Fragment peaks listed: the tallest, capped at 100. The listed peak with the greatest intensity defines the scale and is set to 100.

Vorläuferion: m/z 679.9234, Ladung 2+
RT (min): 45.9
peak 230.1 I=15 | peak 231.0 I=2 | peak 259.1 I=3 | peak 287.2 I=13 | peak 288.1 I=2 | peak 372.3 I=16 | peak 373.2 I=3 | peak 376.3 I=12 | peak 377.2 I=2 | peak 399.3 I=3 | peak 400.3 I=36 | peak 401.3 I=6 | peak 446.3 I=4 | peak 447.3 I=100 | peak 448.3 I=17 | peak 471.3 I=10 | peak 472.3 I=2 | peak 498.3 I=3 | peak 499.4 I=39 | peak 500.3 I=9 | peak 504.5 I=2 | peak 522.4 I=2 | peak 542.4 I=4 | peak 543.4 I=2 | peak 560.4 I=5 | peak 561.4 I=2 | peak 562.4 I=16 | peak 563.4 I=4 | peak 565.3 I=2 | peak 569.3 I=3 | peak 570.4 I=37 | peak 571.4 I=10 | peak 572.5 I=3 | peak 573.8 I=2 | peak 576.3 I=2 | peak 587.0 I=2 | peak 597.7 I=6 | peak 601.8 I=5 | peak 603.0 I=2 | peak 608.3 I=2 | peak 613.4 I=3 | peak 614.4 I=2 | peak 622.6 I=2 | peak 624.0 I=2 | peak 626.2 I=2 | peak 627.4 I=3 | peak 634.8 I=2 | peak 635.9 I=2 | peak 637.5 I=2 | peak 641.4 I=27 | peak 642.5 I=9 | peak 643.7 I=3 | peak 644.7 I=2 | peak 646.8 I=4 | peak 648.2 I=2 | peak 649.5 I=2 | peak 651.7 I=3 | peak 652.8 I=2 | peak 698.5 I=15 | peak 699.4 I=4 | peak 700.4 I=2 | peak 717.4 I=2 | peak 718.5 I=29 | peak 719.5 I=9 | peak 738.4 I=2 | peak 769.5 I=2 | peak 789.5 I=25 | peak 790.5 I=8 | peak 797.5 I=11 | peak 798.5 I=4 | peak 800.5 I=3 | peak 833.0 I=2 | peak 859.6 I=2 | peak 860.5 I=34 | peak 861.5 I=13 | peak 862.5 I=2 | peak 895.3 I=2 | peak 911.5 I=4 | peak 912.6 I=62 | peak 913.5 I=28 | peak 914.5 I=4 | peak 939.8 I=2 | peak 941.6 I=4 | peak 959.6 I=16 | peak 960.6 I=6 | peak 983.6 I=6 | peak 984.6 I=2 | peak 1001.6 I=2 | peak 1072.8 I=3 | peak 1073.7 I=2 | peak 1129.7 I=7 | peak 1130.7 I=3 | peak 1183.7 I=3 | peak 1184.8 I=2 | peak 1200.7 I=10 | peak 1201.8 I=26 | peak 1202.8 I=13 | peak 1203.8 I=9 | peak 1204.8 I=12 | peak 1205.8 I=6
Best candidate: [TMT6plex]-GLVAAGVDAK[TMT6plex] (almost certain)
Calculated monoisotopic mass: 1357.8335 Da
Backbone bonds with an ion: 9 of 9
Protein: Nucleoside-diphosphate kinase (PCAL00307_LOCUS11872, A0A6S8V2N3)
Residues: 336-345
Organism: Pelagomonas calceolata
Order not shown by the fragments: none
Assigned peaks: 259.1 (a1), 287.2 (b1), 372.3 (a2), 376.3 (y1), 377.2 (y1 isotope), 400.3 (b2), 401.3 (b2 isotope), 447.3 (y2), 448.3 (y2 isotope), 471.3 (a3), 499.4 (b3), 500.3 (b3 isotope), 542.4 (a4), 562.4 (y3), 563.4 (y3 isotope), 570.4 (b4), 571.4 (b4 isotope), 641.4 (b5), 642.5 (b5 isotope), 698.5 (b6), 699.4 (b6 isotope), 718.5 (y5), 719.5 (y5 isotope), 769.5 (a7), 789.5 (y6), 790.5 (y6 isotope), 797.5 (b7), 798.5 (b7 isotope), 860.5 (y7), 861.5 (y7 isotope), 912.6 (b8), 913.5 (b8 isotope), 941.6 (y8-H2O), 959.6 (y8), 960.6 (y8 isotope), 983.6 (b9), 984.6 (b9 isotope), 1072.8 (y9), 1073.7 (y9 isotope)

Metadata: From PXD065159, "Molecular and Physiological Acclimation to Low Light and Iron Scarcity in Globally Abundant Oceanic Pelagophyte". Biological source: Pelagomonas calceolata. The study examines how the marine pelagophyte Pelagomonas calceolata acclimates to combined iron and light limitation. Cultures grown at high or low light and iron replete, deplete, or iron-resupplied were sampled at day and night for TMT-labelled proteomics, pooled into five TMT 10-plex sets with internal reference channels and fractionated by high-pH chromatography. Sample details: strain: CCMP1756; material: cells; medium: Aquil synthetic seawater; mixed conditions: iron replete, deplete and resupply at high and low light, day and night, plus pooled reference; fraction: 3. Proteins were proteolysed with trypsin. Instrument: LTQ Orbitrap Velos (fragmentation by CID). Fragment tolerance: 0.5 m/z.